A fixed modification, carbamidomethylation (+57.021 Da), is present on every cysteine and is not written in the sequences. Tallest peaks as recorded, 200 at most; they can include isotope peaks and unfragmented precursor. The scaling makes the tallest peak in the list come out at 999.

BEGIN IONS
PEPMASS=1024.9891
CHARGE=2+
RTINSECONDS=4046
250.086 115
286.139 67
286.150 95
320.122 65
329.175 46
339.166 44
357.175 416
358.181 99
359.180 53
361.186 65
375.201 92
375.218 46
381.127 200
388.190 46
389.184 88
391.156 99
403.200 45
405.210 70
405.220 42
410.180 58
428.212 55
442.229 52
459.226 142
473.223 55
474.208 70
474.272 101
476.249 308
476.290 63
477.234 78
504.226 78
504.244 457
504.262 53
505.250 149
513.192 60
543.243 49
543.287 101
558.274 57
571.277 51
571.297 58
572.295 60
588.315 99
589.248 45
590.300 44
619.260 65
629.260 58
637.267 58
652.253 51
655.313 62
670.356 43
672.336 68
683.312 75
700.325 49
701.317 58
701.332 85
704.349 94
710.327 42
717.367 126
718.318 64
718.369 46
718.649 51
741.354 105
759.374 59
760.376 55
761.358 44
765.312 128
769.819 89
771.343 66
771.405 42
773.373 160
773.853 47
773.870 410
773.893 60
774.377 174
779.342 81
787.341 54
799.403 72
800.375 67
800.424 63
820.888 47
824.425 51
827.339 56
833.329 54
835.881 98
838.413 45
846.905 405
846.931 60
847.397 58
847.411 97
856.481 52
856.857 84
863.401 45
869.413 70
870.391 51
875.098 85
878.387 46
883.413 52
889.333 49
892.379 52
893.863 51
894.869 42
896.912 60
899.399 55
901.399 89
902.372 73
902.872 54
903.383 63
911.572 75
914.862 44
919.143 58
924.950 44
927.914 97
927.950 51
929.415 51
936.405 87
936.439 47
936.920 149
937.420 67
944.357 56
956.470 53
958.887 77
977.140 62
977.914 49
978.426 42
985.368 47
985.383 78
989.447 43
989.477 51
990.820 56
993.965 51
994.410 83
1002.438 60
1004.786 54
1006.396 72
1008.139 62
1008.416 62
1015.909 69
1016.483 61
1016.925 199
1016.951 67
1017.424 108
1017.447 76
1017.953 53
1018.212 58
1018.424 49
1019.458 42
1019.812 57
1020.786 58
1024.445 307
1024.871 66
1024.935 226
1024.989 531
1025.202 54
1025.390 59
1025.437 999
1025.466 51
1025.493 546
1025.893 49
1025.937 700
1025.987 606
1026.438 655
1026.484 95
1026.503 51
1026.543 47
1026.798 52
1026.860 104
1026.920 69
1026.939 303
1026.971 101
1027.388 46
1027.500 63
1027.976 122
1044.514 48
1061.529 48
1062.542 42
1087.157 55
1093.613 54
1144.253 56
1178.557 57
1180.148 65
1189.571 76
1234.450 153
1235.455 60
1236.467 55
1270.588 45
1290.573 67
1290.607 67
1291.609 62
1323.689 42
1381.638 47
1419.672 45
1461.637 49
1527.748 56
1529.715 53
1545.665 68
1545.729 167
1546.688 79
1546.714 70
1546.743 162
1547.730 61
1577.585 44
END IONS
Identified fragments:
* 704.349 = y6
* 1189.571 = y10
* 1290.607 = y11 +T
* 1545.729 = y14 +PSA
* 773.373 = y14^2
* 846.905 = y15^2 +F
* 286.139 = b3 +GDI
* 357.175 = b4 +A
* 504.244 = b5 +F
* 759.374 = b8 +PSA
* 989.447 = b10 +TE
* 572.295 = y5-NH3
* 1527.748 = y14-H2O
* 339.166 = b4-H2O
* 741.354 = b8-H2O
* 476.249 = a5
* 1016.483 = precursor-NH3^2
* 1024.989 = precursor^2
* 403.200 = AFPS internal
* 358.181 = b4 iso1
* 505.250 = b5 iso1
* 760.376 = b8 iso1
* 847.411 = y15^2 iso1
* 1291.609 = y11 iso1
* 1546.743 = y14 iso1
Matches:
  GDIAFPSATENEIDIEEAK (confidence 45%)
  GDIAFPSATENEIDLEEAK (confidence 45%)
The sequence fits with Ile and with Leu.
Neutral mass: 2047.964 Da

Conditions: Species: Adineta vaga. The sample: material: whole animal soluble protein extract. The proteins were cleaved with trypsin. These spectra were measured on timsTOF Pro.